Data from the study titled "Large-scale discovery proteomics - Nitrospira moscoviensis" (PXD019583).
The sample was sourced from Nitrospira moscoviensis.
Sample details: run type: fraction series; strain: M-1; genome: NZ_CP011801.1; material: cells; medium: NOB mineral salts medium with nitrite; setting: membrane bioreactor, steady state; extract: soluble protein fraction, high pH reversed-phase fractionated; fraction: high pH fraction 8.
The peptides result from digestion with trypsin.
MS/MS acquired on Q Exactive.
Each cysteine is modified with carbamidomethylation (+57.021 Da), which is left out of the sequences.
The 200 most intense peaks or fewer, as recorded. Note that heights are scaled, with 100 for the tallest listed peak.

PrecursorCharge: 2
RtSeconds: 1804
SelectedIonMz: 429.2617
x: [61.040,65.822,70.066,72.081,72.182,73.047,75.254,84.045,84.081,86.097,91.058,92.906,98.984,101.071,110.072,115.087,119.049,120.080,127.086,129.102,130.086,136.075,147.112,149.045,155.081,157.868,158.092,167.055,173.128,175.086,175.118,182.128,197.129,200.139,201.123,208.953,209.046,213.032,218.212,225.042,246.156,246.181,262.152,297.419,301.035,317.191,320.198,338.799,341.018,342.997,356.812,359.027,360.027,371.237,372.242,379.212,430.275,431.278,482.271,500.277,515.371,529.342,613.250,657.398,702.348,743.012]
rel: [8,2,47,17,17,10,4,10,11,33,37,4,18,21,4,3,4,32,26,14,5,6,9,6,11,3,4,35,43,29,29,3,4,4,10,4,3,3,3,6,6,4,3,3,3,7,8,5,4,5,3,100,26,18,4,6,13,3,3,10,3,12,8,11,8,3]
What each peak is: imm. V = 72.081, imm. Q-NH3 = 84.045, imm. L/I = 86.097, imm. Q = 101.071, y1-NH3 = 158.092, a2 = 173.128, y1 = 175.118, b2 = 201.123, y2 = 246.156, y3 = 317.191, y5 = 529.342, y6 = 657.398
Peptide call: SLQVLAAR, probability 99%
Calculated monoisotopic mass: 856.5131 Da; Precursor error: -4.9 ppm; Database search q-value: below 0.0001; Protein's organism: Nitrospira moscoviensis; Residues whose order the peaks leave open: S1-L2, V4-L5